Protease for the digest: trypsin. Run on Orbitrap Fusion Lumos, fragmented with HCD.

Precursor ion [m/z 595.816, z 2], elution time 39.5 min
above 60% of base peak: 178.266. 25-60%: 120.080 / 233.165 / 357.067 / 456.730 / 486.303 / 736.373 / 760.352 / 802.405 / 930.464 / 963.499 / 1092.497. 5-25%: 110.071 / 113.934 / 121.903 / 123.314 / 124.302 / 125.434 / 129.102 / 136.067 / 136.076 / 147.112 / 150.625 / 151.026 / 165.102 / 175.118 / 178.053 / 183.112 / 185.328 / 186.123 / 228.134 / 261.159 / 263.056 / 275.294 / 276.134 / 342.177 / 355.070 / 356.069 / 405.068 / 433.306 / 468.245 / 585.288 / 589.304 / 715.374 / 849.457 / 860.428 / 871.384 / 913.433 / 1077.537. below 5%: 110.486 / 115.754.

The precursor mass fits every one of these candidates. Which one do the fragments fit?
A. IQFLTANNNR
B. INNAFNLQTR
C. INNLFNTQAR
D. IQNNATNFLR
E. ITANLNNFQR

Answer: C

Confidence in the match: 99%
Assigned peaks: 120.080 [immonium F]; 175.118 [y1]; 228.134 [b2]; 342.177 [b3]; 589.304 [y5]; 736.373 [y6]; 849.457 [y7]; 963.499 [y8]; 1077.537 [y9]